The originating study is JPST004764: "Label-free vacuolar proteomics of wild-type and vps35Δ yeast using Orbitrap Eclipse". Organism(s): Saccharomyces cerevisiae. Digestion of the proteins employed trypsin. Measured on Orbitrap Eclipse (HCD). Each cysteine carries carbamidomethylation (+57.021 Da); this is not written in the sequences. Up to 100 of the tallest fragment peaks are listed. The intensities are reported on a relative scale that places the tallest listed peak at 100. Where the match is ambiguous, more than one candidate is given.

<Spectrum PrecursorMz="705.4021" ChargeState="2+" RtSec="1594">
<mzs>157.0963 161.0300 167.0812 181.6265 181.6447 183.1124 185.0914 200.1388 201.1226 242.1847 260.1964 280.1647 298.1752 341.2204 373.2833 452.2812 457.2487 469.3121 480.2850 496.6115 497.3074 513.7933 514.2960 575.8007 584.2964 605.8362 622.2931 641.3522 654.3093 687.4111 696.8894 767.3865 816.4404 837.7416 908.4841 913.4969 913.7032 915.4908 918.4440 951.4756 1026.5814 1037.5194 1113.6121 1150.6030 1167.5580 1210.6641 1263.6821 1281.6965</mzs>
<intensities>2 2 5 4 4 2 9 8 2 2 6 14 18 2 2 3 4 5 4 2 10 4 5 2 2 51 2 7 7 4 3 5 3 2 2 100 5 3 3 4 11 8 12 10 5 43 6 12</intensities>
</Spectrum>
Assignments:
  157.10 internal PS-CO
  167.08 internal PS-H2O
  183.11 b2-NH3
  185.09 internal PS
  200.14 b2
  201.12 internal SL
  242.18 y2-H2O
  260.20 y2
  280.16 b3-NH3
  298.18 internal PSL
  373.28 y3
  457.25 y8²⁺
  469.31 a5
  480.29 b5-NH3
  497.31 b5
  513.79 y9²⁺
  514.30 y9²⁺ isotope
  575.80 b11²⁺
  605.84 y11²⁺
  641.35 y12²⁺
  654.31 internal PEGQEI
  687.41 y6
  696.89 precursor-NH3²⁺
  816.44 y7
  908.48 b9
  913.50 y8
  1026.58 y9
  1037.52 b10
  1113.61 y10
  1150.60 b11
  1210.66 y11
  1263.68 b12
  1281.70 y12
Ranked matches: {"KAPSLPEGQEIIK": "confident"}
Modified residues: none; Theoretical neutral mass: 1408.7926 Da; Error: -2.1 ppm; Bonds covered: 11 of 12; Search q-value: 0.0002; Protein match: Dihydroxy-acid dehydratase, mitochondrial (ILV3, P39522); Residues: 381-393; Taxon: Saccharomyces cerevisiae; Residues whose order the peaks leave open: G8-Q9